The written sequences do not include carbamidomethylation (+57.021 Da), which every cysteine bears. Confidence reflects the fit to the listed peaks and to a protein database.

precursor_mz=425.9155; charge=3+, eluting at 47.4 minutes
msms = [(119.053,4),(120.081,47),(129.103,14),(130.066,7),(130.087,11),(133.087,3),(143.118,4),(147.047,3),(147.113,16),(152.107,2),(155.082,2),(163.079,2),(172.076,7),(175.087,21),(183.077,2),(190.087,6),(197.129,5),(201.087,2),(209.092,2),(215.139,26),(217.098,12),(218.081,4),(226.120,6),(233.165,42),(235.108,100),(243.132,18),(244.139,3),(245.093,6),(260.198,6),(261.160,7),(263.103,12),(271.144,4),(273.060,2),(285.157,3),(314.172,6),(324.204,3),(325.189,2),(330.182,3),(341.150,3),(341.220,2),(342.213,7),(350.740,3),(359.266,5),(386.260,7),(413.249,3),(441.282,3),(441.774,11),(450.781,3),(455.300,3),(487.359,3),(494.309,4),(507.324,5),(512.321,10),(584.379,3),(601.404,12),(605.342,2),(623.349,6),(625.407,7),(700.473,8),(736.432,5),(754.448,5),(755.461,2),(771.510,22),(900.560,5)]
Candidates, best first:
1. DFLEAVNKVIK (prob. 0.99)
Calculated mass: 1274.7234 Da
Error: +1.0 ppm
Share of listed intensity explained: 74%
Labelled peaks:
mz,ion
147.113,y1
260.198,y2
359.266,y3
487.359,y4
601.404,y5
700.473,y6
350.740,y6 2+
771.510,y7
386.260,y7 2+
900.560,y8
450.781,y8 2+
507.324,y9 2+
263.103,b2
129.103,y1-H2O
130.087,y1-NH3
584.379,y5-NH3
441.774,y8-H2O 2+
245.093,b2-H2O
235.108,a2
183.077,internal-EA-H2O
201.087,internal-EA
215.139,internal-LE-CO
233.165,internal-FL-CO
243.132,internal-LE
261.160,internal-FL
285.157,internal-AVN
314.172,internal-LEA
342.213,internal-VNK
413.249,internal-AVNK
441.282,internal-VNKV
455.300,internal-NKVI
120.081,imm F

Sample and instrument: The material is from Homo sapiens. Protein digestion was performed with trypsin. Fragmented by HCD.